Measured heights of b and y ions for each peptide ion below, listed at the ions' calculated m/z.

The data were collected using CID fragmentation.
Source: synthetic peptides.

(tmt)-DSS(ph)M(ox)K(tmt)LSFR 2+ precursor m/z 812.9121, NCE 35
746.263 | 100.00% b4
345.197 | 49.00% b1
1280.627 | 31.01% y8
640.817 | 22.00% y8(2+)
1026.597 | 22.00% y6
1216.605 | 22.00% b6
409.219 | 15.00% y3
608.806 | 15.00% b6(2+)
522.303 | 11.00% y4
725.856 | 8.00% b8(2+)
879.561 | 7.00% y5
1103.521 | 7.00% b5
513.802 | 6.00% y6(2+)
1450.705 | 6.00% b8
322.187 | 5.00% y2
432.229 | 5.00% b2
552.264 | 5.00% b5(2+)
597.301 | 3.00% y7(2+)
599.228 | 2.00% b3
1193.595 | 2.00% y7

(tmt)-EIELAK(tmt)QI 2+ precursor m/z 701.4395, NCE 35
635.892 | 100.00% b7(2+)
571.863 | 62.01% b6(2+)
601.339 | 33.01% b3
359.213 | 24.00% b1
801.540 | 23.00% y5
930.582 | 21.00% y6
617.418 | 18.99% y3
688.456 | 18.99% y4
1043.666 | 18.99% y7
785.461 | 16.00% b5
472.297 | 14.00% b2
714.424 | 12.00% b4
522.337 | 6.00% y7(2+)
344.731 | 2.00% y4(2+)
1142.719 | 2.00% b6
401.273 | 1.00% y5(2+)
465.795 | 1.00% y6(2+)

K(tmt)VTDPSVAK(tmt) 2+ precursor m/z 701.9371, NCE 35
673.408 | 100.00% b4
730.466 | 93.99% y5
376.276 | 11.00% y1
447.313 | 7.00% y2
457.334 | 6.00% b2
546.381 | 5.00% y3
946.541 | 5.00% y7
558.381 | 4.00% b3
1027.599 | 4.00% b8
857.493 | 3.00% b6
956.561 | 3.00% b7
429.250 | 2.00% b6(2+)
514.303 | 2.00% b8(2+)
523.308 | 2.00% y8(2+)
633.413 | 2.00% y4
845.493 | 2.00% y6
1045.609 | 2.00% y8

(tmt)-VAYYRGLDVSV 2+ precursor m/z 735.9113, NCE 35
584.322 | 100.00% b8(2+)
677.372 | 17.00% b10(2+)
726.402 | 10.00% b4
1142.584 | 9.00% y10
633.856 | 8.00% b9(2+)
563.339 | 5.00% b3
329.239 | 4.00% b1
441.755 | 3.00% b5(2+)
1071.547 | 3.00% y9
400.276 | 2.00% b2
526.808 | 2.00% b7(2+)
908.484 | 2.00% y8
536.277 | 1.00% y9(2+)
589.319 | 1.00% y6
882.503 | 1.00% b5
1266.704 | 1.00% b9